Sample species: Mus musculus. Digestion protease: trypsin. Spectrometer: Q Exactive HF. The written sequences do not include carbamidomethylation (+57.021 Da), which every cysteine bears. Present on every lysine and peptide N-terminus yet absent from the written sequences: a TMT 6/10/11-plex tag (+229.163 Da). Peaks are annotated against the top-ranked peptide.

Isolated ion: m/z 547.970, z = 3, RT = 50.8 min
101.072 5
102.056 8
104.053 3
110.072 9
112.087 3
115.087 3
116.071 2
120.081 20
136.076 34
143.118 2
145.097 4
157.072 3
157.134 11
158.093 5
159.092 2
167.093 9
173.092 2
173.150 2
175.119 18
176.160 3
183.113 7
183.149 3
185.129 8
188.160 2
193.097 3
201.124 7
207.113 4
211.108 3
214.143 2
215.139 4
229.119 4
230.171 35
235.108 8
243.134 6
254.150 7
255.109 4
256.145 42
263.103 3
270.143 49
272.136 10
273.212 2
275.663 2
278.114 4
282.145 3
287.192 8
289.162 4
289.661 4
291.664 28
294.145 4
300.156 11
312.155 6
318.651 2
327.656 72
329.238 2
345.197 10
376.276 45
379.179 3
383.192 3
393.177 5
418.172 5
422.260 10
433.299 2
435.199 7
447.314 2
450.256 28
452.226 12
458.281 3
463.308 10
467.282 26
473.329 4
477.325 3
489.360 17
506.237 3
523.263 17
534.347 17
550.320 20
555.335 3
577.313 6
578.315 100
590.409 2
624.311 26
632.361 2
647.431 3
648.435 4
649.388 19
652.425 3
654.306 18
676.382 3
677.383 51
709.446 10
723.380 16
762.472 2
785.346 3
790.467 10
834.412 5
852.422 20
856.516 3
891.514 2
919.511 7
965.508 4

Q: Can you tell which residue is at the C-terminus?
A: Arginine [R].

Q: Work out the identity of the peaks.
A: 175.119 (y1 +R) | 289.162 (y2 +N) | 452.226 (y3 +Y) | 523.263 (y4 +A) | 624.311 (y5 +T) | 723.380 (y6 +V) | 852.422 (y7 +E) | 965.508 (y8 +I) | 287.192 (b1 +G) | 450.256 (b2 +Y) | 578.315 (b3 +Q) | 677.383 (b4 +V) | 790.467 (b5 +I) | 919.511 (b6 +E) | 158.093 (y1-NH3) | 272.136 (y2-NH3) | 435.199 (y3-NH3) | 506.237 (y4-NH3) | 834.412 (y7-H2O) | 422.260 (a2) | 550.320 (a3) | 649.388 (a4) | 762.472 (a5) | 891.514 (a6) | 101.072 (Imm-Q) | 102.056 (Imm-E) | 112.087 (Imm-R-NH3) | 136.076 (Imm-Y) | 230.171 (tag ion)

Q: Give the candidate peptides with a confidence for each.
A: GYQVIEVTAYNR
ID confidence: 0.90

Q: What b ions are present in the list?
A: b1, b2, b3, b4, b5 and b6.

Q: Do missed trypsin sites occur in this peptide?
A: Count: 0.

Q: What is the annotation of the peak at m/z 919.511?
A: m/z 919.511 is b6: the first 6 residues (GYQVIE), charge 1+.